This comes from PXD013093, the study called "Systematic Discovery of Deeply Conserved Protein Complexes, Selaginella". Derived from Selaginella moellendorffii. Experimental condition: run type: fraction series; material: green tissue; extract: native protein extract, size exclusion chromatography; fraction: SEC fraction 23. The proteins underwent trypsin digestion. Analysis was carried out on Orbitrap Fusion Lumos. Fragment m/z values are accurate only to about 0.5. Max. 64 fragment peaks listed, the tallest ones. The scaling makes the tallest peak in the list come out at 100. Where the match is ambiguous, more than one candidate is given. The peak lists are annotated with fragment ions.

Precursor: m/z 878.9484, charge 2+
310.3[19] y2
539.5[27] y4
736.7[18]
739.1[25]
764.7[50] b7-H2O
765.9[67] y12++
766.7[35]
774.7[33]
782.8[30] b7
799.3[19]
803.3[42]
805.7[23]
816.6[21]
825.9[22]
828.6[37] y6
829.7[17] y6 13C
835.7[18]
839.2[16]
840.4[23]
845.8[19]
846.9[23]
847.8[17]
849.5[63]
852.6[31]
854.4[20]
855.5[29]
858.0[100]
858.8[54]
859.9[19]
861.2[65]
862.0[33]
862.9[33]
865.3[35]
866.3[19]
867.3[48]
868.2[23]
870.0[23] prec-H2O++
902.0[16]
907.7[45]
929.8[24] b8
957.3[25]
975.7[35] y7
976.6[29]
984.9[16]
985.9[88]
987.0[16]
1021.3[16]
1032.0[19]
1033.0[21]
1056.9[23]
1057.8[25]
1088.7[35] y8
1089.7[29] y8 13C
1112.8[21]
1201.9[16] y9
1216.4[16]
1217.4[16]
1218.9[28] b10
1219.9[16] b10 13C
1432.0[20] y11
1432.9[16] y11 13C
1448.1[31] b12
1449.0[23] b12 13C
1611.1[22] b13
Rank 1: LIVDDLLM(ox)W(diox)ATQYK
Confidence: very likely
Modifications: oxidation on M8 and dioxidation on W9
Chemical formula: C80H125N17O25S
Precursor mass error: +3.9 ppm
Backbone bonds with an ion: 9 of 13
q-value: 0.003
Observed mass: 1755.882 Da